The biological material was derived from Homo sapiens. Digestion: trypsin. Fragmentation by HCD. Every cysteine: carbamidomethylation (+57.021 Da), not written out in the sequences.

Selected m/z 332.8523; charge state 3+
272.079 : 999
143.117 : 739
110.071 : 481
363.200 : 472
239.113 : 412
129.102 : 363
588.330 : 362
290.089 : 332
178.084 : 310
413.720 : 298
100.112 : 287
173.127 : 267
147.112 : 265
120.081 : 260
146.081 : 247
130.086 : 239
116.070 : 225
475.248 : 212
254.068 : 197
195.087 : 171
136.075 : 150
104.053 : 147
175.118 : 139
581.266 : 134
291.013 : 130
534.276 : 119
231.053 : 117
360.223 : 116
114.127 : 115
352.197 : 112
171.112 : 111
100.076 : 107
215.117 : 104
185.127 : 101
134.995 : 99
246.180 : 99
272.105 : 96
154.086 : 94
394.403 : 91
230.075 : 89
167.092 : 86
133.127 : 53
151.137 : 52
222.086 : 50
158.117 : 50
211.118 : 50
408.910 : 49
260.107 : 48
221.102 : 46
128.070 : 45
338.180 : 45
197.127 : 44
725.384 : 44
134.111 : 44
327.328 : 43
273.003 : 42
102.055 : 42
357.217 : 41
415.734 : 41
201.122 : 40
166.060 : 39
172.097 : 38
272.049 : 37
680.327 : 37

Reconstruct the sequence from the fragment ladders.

The precursor appears at m/z 332.8523 with charge 3+; its neutral mass is 995.535 Da.

y ladder as read from the C-terminus, with water plus a proton (19.018) as the base:
y1 147.112: +128.094 = K
y2 246.180: +99.068 = V
y3 360.223: +114.043 = N
y4 475.248: +115.025 = a gap consistent with D
y5 588.330: +113.082 = L/I
y6 725.384: +137.054 = H
Remainder from the last y ion to MH+: 271.16 = an unread stretch

These singly charged ions give only part of the sequence: (271.16 Da)HL(115.025 Da)NVK. Any L could be I.

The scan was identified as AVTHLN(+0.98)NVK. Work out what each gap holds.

271.16: AVT, 271.153 by calculation
115.025: N(+0.98), 115.027 by calculation
Whole peptide: calculated 995.540 Da, measured 995.535.

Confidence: high
Competing matches: AVTHLNN(+0.98)VK - very low
Annotation for the leading candidate: imm(H) 110.071 | y1-H2O 129.102 | y1-NH3 130.086 | a2 143.117 | y1 147.112 | b2 171.112 | y2 246.180 | int(VTH) 338.180 | int(THL) 352.197 | y3 360.223 | y6++ 363.200 | y7++ 413.720 | y4 475.248 | y5 588.330 | y6 725.384